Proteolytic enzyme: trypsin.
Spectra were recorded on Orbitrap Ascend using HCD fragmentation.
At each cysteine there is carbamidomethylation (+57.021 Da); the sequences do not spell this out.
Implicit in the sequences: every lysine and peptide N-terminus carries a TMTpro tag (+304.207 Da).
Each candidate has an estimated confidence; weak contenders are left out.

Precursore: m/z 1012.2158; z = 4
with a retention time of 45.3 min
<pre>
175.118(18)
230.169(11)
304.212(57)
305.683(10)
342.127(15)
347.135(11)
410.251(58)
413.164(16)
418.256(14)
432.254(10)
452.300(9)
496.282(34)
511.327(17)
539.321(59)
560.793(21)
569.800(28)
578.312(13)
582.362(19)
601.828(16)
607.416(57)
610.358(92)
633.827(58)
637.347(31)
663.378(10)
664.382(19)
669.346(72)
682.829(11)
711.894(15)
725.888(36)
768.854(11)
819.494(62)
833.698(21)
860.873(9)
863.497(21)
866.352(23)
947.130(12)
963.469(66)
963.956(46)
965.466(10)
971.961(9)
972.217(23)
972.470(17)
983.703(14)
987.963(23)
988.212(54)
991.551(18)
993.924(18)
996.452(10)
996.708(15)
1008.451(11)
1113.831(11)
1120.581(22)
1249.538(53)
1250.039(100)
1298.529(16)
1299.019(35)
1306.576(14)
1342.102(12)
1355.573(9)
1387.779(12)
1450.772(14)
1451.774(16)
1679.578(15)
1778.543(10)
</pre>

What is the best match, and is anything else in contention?
  PHAPGVQM(+15.99)QAIPEDAVHEDS(+79.97)GDEDGEDPDKR - fairly confident, 90%

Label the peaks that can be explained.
[(175.118, "y1"), (304.212, "y2^2"), (305.683, "b3^2"), (342.127, "internal PED"), (347.135, "internal M(+15.99)QA"), (410.251, "y4^2"), (413.164, "internal PEDA"), (432.254, "b6^2"), (496.282, "b7^2"), (511.327, "a2"), (539.321, "b2"), (560.793, "y7^2"), (569.800, "b8^2"), (582.362, "a3"), (607.416, "y2"), (610.358, "b3"), (633.827, "b9^2"), (669.346, "b10^2"), (682.829, "y9^2"), (725.888, "b11^2"), (768.854, "y11^2"), (819.494, "y4"), (860.873, "y13-H3PO4^2"), (863.497, "b6"), (991.551, "b7"), (993.924, "y15-H3PO4^2"), (1120.581, "y7"), (1249.538, "y20-H3PO4^2"), (1250.039, "y20-H3PO4^2 13C"), (1298.529, "y20^2"), (1450.772, "b11"), (1451.774, "b11 13C")]

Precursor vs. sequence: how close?
A theoretical m/z of 1012.2146 puts the error at +1.2 ppm.